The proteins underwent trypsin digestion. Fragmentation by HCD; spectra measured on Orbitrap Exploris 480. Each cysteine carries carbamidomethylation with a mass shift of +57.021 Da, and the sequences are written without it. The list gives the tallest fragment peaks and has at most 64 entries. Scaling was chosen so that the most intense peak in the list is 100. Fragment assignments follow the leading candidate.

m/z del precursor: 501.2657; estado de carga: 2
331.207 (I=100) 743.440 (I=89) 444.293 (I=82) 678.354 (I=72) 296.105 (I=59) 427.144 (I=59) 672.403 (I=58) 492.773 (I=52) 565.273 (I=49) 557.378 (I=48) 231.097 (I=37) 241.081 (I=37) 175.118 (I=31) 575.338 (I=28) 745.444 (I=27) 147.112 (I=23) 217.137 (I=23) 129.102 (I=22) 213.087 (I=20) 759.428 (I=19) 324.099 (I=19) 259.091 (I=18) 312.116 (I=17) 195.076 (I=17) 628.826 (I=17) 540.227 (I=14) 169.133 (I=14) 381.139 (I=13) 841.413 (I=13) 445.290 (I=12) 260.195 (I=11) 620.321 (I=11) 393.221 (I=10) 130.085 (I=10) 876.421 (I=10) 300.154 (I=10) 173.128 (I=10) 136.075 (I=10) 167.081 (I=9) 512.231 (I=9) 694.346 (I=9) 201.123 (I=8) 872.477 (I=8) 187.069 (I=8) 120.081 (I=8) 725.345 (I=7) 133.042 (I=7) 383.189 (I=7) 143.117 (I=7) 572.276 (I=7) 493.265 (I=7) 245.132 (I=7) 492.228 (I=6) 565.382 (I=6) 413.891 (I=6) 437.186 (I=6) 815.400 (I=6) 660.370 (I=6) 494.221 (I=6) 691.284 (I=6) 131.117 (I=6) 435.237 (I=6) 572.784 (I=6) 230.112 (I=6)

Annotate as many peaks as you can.
  175.12 y1 +R
  331.21 y3 +GV
  444.29 y4 +L
  557.38 y5 +L
  672.40 y6 +D
  743.44 y7 +A
  872.48 y8 +E
  259.09 b2 +EE
  241.08 b2-H2O
  312.12 b3-H2O
  427.14 b4-H2O
  540.23 b5-H2O
  231.10 a2
  187.07 internal AD
  300.15 internal ADL

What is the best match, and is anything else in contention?
EEADLLGVR
Conf.: 99%